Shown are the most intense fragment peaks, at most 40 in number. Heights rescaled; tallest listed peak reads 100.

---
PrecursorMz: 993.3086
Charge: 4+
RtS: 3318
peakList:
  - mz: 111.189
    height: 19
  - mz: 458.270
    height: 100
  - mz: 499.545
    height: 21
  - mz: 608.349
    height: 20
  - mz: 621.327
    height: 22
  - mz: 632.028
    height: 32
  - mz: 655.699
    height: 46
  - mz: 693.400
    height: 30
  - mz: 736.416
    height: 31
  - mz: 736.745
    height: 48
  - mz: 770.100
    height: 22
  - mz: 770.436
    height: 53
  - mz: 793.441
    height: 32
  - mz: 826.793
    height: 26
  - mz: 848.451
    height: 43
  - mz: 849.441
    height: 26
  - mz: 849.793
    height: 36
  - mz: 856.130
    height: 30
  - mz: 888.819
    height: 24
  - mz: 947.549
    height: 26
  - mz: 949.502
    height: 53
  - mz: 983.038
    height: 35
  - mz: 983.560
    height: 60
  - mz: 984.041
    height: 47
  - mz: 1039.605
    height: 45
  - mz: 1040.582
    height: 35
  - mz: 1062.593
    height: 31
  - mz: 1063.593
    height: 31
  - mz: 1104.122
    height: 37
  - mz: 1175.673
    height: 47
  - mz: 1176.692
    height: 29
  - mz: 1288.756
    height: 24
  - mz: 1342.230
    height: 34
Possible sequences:
1. RTADKAVILGGDRADVALAALETSTSVLILTGGLYPDVK, probability 90%
Elemental formula: C175H297N47O57 | Cleavages seen: 14 of 38 | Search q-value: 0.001 | Protein match: DRTGG domain-containing protein (SAMN02745219_01242, A0A1M6EMC6) | Measured neutral mass: 3969.205 Da
What each peak is: 458.270 (y4) | 770.436 (b15^2) | 949.502 (y9) | 736.745 (b22^3 M+1) | 1175.673 (y11) | 655.699 (b20^3) | 1039.605 (b21^2) | 848.451 (y8) | 1104.122 (b22^2) | 983.038 (b20^2) | 632.028 (b19^3) | 1063.593 (y10 M+1) | 1062.593 (y10) | 736.416 (b22^3) | 693.400 (b21^3) | 947.549 (b19^2) | 1288.756 (y12) | 621.327 (y5) | 770.100 (b23^3) | 608.349 (b18^3)

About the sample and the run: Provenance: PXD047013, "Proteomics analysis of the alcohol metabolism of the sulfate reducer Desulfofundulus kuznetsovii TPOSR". Organism of origin: Desulfofundulus sp. TPOSR. Sample conditions: strain: TPOSR (DSM 110707); genome: GCF_011393055.1; material: cells; treatment: lactate (20 mM) as electron donor; time: mid-exponential phase. Digestion of the proteins employed trypsin. Mass spectrometer: Orbitrap Exploris 480. Fragmentation method: HCD.